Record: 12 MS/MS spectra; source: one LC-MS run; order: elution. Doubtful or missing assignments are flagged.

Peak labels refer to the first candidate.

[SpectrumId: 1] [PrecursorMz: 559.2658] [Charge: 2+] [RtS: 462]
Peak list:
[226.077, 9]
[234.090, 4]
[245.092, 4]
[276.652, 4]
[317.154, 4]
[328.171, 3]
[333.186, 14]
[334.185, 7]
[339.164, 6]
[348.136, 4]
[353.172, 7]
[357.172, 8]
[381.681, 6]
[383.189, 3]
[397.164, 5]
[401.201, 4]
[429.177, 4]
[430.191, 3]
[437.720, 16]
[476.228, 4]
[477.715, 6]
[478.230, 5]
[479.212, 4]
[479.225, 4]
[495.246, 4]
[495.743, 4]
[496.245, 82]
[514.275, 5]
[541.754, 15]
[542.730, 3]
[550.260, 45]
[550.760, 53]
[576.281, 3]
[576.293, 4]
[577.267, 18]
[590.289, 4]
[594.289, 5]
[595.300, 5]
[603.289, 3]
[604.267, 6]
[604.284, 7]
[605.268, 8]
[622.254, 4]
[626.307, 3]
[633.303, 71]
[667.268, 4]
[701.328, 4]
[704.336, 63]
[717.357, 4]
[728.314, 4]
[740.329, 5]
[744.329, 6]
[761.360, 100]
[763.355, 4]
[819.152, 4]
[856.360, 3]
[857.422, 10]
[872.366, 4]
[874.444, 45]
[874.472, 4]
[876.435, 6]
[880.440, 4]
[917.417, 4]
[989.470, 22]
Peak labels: {"333.186": "y3", "496.245": "y4", "633.303": "y5", "317.154": "y5^2+", "704.336": "y6", "761.360": "y7", "874.444": "y8", "437.720": "y8^2+", "989.470": "y9", "357.172": "b3", "478.230": "y4-H2O", "479.225": "y4-NH3", "744.329": "y7-NH3", "857.422": "y8-NH3", "226.077": "b2-H2O", "339.164": "b3-H2O", "397.164": "b4-NH3", "604.284": "b6-H2O", "605.268": "b6-NH3", "550.260": "p-H2O^2+", "550.760": "p-NH3^2+"}
Shortlist:
1) QDLGAHYSAR, probability 99%

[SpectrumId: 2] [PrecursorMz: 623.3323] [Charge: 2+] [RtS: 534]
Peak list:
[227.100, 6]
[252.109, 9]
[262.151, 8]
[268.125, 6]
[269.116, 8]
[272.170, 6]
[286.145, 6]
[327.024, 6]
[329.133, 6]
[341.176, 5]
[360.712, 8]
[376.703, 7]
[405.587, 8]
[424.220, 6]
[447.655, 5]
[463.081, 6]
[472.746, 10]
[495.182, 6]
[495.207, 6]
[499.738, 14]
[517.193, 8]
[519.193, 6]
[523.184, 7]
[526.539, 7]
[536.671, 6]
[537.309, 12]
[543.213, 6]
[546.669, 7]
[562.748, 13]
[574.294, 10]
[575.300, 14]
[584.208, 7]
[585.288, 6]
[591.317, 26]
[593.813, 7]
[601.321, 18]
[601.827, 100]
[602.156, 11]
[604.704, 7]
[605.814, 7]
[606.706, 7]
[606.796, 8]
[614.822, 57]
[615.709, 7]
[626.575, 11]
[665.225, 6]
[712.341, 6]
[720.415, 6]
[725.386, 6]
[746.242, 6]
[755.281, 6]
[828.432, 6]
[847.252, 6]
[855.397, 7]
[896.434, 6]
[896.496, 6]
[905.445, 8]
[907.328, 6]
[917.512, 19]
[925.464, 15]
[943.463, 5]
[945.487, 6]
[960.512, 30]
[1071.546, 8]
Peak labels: {"591.317": "y5", "960.512": "y8", "286.145": "b2", "376.703": "b6^2+", "1071.546": "b9", "574.294": "y5-NH3", "614.822": "p-NH3^2+"}
Shortlist:
1) ERPTK[+43.0058]PTAFR, probability 35%

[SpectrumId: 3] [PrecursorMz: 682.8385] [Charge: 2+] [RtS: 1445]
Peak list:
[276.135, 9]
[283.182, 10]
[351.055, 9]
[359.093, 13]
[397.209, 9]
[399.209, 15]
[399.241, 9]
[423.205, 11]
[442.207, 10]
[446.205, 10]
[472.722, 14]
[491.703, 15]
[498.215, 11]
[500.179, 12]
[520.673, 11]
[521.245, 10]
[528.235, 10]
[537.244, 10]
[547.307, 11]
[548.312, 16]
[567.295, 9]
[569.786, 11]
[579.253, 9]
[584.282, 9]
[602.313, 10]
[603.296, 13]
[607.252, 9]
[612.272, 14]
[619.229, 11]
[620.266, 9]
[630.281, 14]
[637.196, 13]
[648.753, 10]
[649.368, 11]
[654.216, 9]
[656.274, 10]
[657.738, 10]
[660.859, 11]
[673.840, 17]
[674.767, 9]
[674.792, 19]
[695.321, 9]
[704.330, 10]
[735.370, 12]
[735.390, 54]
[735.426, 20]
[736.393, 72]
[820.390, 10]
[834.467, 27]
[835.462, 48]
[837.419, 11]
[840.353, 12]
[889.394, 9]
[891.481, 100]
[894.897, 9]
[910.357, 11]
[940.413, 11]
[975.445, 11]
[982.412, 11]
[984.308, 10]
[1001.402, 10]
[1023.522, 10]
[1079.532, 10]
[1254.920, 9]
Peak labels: {"547.307": "y5", "735.390": "y7", "834.467": "y8", "891.481": "y9", "1079.532": "y11", "630.281": "b7", "612.272": "b7-H2O", "673.840": "p-H2O^2+"}
Shortlist:
1) LGDGMGVSTVTATR, probability 90%

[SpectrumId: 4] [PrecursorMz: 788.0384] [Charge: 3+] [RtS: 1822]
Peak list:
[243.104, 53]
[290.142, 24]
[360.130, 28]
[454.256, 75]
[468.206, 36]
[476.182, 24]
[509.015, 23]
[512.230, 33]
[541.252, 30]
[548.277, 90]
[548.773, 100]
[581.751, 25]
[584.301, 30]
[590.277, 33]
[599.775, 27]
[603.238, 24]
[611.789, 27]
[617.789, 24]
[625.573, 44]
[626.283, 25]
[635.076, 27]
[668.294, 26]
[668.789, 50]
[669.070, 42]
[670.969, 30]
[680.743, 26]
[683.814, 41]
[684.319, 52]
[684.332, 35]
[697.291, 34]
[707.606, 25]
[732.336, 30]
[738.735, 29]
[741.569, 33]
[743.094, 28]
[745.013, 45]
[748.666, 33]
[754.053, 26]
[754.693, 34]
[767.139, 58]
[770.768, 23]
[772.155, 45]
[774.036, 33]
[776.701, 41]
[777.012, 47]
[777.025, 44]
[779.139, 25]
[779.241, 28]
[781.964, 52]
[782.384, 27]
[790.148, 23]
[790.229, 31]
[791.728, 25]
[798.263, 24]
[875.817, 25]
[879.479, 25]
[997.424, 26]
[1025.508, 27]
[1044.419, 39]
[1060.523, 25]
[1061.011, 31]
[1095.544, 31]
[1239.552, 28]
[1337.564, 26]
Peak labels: none made
Shortlist: none found

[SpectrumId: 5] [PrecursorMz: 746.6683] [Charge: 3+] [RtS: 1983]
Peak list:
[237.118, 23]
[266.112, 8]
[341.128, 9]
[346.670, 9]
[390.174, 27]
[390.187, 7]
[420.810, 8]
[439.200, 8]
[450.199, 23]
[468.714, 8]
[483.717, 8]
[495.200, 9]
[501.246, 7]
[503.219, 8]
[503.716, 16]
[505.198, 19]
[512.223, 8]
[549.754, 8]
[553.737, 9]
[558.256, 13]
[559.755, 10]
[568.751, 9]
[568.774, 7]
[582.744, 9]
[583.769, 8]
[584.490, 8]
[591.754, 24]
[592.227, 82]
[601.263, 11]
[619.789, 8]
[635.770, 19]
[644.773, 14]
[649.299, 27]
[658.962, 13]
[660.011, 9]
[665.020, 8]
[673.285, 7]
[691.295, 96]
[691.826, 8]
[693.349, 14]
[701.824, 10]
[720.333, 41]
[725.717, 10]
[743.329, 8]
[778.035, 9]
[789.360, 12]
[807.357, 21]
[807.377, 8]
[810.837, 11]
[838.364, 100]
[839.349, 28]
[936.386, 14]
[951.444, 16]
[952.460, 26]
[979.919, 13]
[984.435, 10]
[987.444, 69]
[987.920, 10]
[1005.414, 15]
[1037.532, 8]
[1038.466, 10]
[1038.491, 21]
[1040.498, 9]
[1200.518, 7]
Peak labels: {"390.174": "y3", "505.198": "y4", "592.227": "y5", "691.295": "y6", "838.364": "y7", "951.444": "y8", "1038.491": "y9", "987.444": "y20^2+", "984.435": "b11", "1200.518": "b13", "673.285": "y6-H2O", "789.360": "y16-H2O^2+", "483.717": "b11-H2O^2+", "591.754": "b13-H2O^2+", "237.118": "a2"}
Shortlist:
1) YTPSGHAGAAASESLFVSN[+0.9840]HAY, probability 90%

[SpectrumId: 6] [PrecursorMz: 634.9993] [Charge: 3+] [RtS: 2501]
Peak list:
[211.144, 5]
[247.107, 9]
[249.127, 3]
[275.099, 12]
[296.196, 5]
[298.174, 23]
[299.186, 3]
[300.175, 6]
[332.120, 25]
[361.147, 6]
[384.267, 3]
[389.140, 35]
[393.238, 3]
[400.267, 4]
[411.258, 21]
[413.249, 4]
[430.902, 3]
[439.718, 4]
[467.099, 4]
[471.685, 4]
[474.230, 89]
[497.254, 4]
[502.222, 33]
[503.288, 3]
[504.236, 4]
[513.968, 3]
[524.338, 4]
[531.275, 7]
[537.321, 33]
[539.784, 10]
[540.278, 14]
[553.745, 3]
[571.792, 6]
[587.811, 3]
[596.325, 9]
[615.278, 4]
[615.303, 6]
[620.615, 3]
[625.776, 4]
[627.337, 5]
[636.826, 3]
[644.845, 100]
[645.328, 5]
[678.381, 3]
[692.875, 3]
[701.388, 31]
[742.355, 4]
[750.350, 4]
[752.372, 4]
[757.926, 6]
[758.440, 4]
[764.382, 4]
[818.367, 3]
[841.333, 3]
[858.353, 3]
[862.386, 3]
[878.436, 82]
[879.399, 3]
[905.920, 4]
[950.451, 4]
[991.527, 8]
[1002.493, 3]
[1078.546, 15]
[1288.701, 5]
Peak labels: {"400.267": "y3", "537.321": "y4", "878.436": "y7", "439.718": "y7^2+", "991.527": "y8", "1078.546": "y9", "539.784": "y9^2+", "596.325": "y10^2+", "1288.701": "y11", "644.845": "y11^2+", "701.388": "y12^2+", "757.926": "y13^2+", "275.099": "b2", "332.120": "b3", "389.140": "b4", "502.222": "b5", "615.303": "b6", "752.372": "b14^2+", "531.275": "y9-NH3^2+", "587.811": "y10-NH3^2+", "692.875": "y12-NH3^2+", "247.107": "a2", "361.147": "a4", "474.230": "a5", "211.144": "int(IP)", "298.174": "int(PIS)", "411.258": "int(IPIS)"}
Shortlist:
1) [-18.0106]-EYGGIIPISLPEDHRPK, probability 75%

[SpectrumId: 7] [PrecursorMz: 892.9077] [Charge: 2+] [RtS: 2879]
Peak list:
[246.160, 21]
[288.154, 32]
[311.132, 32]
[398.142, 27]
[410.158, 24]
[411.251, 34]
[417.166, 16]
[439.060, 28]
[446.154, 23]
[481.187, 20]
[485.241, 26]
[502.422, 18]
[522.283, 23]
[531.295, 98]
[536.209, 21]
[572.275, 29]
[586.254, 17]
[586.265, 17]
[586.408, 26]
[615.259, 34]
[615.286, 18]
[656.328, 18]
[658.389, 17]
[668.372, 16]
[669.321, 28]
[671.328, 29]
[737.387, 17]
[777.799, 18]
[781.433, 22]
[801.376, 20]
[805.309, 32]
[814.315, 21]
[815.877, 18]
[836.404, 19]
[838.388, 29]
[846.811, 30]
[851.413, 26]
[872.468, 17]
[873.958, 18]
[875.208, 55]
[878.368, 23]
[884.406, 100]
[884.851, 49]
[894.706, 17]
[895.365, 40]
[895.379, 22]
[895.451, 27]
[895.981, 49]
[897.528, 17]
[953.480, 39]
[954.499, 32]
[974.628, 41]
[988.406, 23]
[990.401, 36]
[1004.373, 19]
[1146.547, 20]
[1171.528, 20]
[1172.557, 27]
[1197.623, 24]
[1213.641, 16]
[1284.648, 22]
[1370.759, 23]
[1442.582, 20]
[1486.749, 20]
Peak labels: {"246.160": "y2", "531.295": "y4", "781.433": "y6", "953.480": "y8", "1284.648": "y11", "671.328": "y12^2+", "815.877": "y14^2+", "1004.373": "b10", "814.315": "b8-H2O", "884.406": "p-NH3^2+"}
Shortlist:
1) GPC[+57.0215]EGISMGDHLWVAR, probability 60%

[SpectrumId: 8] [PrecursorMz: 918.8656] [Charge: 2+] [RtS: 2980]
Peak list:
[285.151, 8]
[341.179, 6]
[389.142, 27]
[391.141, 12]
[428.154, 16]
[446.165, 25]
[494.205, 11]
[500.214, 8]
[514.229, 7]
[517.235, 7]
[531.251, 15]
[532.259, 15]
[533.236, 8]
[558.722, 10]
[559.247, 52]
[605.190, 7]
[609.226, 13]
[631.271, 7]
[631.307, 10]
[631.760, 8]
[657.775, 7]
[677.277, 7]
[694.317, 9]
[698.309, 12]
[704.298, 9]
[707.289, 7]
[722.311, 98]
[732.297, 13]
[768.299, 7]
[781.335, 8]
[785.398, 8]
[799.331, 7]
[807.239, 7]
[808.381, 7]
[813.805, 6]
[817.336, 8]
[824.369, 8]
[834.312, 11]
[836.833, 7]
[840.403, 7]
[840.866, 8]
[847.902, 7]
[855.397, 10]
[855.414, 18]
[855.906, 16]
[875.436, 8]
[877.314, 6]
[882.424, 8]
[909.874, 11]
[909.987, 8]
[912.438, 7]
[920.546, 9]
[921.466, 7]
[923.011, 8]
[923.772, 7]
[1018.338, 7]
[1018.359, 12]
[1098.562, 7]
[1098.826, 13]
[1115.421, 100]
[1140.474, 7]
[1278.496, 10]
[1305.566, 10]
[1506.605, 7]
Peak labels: {"698.309": "y5", "1018.359": "y7", "1115.421": "y8", "1278.496": "y9", "1506.605": "y11", "446.165": "b4", "559.247": "b5", "722.311": "b6", "428.154": "b4-H2O", "704.298": "b6-H2O", "531.251": "a5", "694.317": "a6", "389.142": "int(LC[+57.0215]D)"}
Shortlist:
1) GLC[+57.0215]DLYPC[+57.0215]C[+57.0215]LC[+57.0215]DYK, probability 90%

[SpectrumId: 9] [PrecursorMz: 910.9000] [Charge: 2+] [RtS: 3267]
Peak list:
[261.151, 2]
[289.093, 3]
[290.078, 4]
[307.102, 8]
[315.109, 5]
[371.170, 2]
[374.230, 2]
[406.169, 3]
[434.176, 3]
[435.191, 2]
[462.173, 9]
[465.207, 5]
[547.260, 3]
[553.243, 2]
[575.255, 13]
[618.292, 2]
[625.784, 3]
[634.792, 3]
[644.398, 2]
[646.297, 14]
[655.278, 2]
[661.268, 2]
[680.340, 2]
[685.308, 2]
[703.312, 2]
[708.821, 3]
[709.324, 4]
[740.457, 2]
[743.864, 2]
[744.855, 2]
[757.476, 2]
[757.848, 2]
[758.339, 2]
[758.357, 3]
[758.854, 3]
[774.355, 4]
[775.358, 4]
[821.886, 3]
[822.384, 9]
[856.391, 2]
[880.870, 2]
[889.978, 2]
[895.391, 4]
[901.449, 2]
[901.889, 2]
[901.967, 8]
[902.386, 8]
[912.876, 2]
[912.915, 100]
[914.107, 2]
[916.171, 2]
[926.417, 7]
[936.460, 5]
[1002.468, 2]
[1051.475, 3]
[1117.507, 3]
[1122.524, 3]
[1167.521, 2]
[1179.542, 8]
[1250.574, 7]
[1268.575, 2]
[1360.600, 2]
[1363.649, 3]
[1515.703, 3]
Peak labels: {"307.102": "y2", "406.169": "y3", "553.243": "y4", "895.391": "y8", "680.340": "b6", "926.417": "b8", "1167.521": "b11", "1268.575": "b12", "634.792": "b12^2+", "757.848": "b14^2+", "821.886": "b15^2+", "290.078": "y2-NH3", "575.255": "b11-H2O^2+", "1250.574": "b12-H2O", "625.784": "b12-H2O^2+", "901.889": "p-H2O^2+", "902.386": "p-NH3^2+"}
Shortlist:
1) GPQLFHMDPSGTFVQC[+57.0215], probability 90%

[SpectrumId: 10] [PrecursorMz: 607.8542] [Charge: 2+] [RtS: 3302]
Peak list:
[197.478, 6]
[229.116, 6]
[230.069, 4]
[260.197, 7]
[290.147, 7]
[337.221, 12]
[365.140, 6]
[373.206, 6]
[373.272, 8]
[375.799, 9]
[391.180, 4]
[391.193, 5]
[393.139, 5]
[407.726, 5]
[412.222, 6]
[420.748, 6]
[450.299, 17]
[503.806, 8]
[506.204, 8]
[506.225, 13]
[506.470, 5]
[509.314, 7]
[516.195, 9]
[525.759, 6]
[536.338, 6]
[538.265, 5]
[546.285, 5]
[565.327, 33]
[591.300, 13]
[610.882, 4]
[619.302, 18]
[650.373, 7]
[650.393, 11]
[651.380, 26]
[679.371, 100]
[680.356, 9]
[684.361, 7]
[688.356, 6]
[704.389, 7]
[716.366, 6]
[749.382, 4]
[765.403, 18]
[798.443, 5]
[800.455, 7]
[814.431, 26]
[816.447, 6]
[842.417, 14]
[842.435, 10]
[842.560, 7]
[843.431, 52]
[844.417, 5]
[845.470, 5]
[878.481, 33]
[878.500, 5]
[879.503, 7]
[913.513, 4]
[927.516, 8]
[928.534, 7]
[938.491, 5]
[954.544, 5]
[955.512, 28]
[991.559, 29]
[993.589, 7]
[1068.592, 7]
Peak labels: none made
Shortlist: none found

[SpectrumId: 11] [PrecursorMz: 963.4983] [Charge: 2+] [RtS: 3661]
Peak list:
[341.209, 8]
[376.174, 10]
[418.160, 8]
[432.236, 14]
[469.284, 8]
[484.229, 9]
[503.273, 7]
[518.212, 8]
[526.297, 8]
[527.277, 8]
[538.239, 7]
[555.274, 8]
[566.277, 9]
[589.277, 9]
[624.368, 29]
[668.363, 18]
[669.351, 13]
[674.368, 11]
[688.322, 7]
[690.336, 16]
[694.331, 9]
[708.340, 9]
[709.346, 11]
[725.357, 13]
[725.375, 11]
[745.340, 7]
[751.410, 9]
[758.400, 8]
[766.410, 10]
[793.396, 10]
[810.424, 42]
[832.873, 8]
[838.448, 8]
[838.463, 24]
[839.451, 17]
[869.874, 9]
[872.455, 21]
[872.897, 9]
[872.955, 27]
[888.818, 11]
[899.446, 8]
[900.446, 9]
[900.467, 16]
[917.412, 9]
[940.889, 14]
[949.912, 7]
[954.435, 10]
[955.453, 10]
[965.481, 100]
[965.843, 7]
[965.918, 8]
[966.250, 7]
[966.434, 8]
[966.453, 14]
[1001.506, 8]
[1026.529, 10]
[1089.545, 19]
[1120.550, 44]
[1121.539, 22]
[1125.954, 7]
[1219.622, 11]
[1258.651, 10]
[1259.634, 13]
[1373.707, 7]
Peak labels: {"432.236": "y4", "674.368": "y6", "900.467": "y8", "1001.506": "y9", "1258.651": "y12", "555.274": "b5", "668.363": "b6", "725.375": "b7", "838.463": "b8", "1026.529": "b10", "538.239": "b5-NH3", "708.340": "b7-NH3", "527.277": "a5"}
Shortlist:
1) PTLNELGISTPEELGLDK, probability 90%

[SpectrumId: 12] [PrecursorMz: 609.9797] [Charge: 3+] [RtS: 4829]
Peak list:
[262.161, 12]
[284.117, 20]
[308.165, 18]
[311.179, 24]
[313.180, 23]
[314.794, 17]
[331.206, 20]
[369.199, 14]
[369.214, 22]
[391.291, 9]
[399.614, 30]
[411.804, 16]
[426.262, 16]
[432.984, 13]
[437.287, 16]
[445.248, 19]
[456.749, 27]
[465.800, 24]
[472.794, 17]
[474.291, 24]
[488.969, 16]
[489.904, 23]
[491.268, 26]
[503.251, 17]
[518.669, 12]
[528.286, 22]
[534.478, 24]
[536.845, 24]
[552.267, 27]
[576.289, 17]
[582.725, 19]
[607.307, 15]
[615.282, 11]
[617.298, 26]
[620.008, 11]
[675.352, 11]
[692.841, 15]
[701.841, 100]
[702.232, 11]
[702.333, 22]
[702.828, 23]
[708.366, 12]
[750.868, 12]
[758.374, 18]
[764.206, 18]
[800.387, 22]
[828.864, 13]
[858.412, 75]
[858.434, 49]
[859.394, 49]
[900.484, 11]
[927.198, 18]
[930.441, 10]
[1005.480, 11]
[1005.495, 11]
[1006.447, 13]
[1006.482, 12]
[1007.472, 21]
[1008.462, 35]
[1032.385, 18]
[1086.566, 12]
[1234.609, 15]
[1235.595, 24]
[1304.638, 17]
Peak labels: {"331.206": "y3", "445.248": "y4", "576.289": "y5", "675.352": "y6", "859.394": "y8", "1006.482": "y9", "1234.609": "y11", "701.841": "y13^2+", "758.374": "y14^2+", "313.180": "b3", "426.262": "b4", "692.841": "y13-H2O^2+"}
Shortlist:
1) VVNLPADLFN[-17.0265]SVMNVGR, probability 75%

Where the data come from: Sample details: organism: Macaca fascicularis; material: sperm. The proteins had been digested by trypsin. Mass spectrometer: timsTOF Pro.